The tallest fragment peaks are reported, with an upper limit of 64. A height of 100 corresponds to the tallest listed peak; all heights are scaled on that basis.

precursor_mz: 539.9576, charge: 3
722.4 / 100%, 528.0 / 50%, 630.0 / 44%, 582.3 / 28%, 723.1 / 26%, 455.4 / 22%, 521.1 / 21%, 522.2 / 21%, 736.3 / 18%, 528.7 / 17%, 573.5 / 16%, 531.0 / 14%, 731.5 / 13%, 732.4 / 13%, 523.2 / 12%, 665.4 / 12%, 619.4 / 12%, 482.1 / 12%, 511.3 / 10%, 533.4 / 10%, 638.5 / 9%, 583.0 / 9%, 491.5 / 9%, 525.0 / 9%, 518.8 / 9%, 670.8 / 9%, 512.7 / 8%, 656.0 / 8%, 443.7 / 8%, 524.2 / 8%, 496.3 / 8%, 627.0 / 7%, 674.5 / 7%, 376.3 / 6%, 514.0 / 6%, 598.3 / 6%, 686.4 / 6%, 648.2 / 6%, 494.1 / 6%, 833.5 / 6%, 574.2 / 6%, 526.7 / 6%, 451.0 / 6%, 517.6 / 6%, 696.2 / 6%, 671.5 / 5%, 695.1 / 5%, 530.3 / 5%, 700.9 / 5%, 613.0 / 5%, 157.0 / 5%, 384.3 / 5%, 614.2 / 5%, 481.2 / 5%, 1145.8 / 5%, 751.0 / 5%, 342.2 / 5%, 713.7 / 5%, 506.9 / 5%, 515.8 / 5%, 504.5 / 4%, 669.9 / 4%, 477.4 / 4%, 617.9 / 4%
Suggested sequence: GVNALDSQTLDILMK, 99%
Molecular formula: C69H120N18O24S | Calculated monoisotopic mass: 1616.8444 Da | Cleavages seen: 10 of 14 | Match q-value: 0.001 | Neutral mass: 1616.851 Da | Residues the ladder does not order: G1-V2, S7-Q8, D11-L13
Peak labels: 722.4 (y13-18^2); 630.0 (y11-18^2); 582.3 (y10^2); 455.4 (b5); 736.3 (b14^2); 573.5 (y10-18^2); 731.5 (y13^2); 665.4 (y12-18^2); 619.4 (y5); 491.5 (b10-18^2); 525.0 (y9^2); 670.8 (b13^2); 443.7 (b9^2); 674.5 (y12^2); 833.5 (y7); 157.0 (b2); 384.3 (b8-18^2); 342.2 (b4)

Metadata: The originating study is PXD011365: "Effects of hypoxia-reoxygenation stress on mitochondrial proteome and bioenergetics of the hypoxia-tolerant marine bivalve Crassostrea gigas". The sample analysed here came from Magallana gigas. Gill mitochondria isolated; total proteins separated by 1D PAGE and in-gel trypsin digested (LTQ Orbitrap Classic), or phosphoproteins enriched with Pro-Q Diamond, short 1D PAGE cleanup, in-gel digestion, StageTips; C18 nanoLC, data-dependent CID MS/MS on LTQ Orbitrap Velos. Experimental condition: material: gill mitochondria. The digest was prepared with trypsin. The spectra were recorded with CID fragmentation. MS2 resolution: low (0.5 m/z tolerance).